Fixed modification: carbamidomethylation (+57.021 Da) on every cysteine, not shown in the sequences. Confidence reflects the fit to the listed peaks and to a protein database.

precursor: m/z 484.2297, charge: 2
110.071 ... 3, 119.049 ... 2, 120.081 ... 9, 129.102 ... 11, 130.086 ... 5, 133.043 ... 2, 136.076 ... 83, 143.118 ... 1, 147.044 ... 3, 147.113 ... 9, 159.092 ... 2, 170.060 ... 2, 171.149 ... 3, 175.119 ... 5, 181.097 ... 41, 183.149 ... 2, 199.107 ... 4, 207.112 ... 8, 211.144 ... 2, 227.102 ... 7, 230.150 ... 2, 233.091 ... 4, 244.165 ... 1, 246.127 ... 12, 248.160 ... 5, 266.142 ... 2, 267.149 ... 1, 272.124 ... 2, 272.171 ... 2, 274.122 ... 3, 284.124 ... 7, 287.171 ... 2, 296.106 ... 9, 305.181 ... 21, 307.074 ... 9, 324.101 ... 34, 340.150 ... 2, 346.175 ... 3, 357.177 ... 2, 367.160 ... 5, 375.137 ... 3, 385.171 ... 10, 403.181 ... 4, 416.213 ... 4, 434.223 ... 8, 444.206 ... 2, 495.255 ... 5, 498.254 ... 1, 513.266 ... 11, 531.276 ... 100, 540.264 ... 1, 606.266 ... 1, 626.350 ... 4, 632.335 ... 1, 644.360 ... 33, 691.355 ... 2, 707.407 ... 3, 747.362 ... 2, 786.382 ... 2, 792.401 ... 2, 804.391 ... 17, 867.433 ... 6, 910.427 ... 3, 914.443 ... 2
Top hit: YCIPEGTK
Match confidence: 99%
Competing matches: none
PTMs: only the fixed ones
Calculated monoisotopic mass: 966.4481 Da
Backbone bonds with an ion: 7 of 7
Protein match: Tyrosine-protein kinase ZAP-70 (ZAP70, P43403)
Observed mass: 966.445 Da
Order not fixed by the main ion series: none
Assigned peaks: {"y(1)+": 147.113, "y(2)+": 248.160, "y(3)+": 305.181, "y(4)+": 434.223, "y(5)+": 531.276, "y(5)++": 266.142, "y(6)+": 644.360, "y(7)+": 804.391, "b(2)+": 324.101, "y(1)-H2O+": 129.102, "y(1)-NH3+": 130.086, "y(2)-H2O+": 230.150, "y(3)-H2O+": 287.171, "y(4)-H2O+": 416.213, "y(5)-H2O+": 513.266, "y(6)-H2O+": 626.350, "y(7)-H2O+": 786.382, "a(2)+": 296.106, "int. IP-CO": 183.149, "int. PE-CO": 199.107, "int. IP": 211.144, "int. PE": 227.102, "int. CI-CO": 246.127, "int. CI": 274.122, "int. PEG": 284.124, "int. PEGT": 385.171, "Imm-C(cam)": 133.043, "Imm-Y": 136.076}

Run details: Source species: Homo sapiens. Conditions of this sample: clinical group: histologically normal; time: adult; material: CD8+ T cells; extract: SDS-PAGE gel protein fractionation; method: gel fractionation, LTQ Orbitrap Elite; fraction: 11. Cleaved with trypsin. Fragmentation by HCD.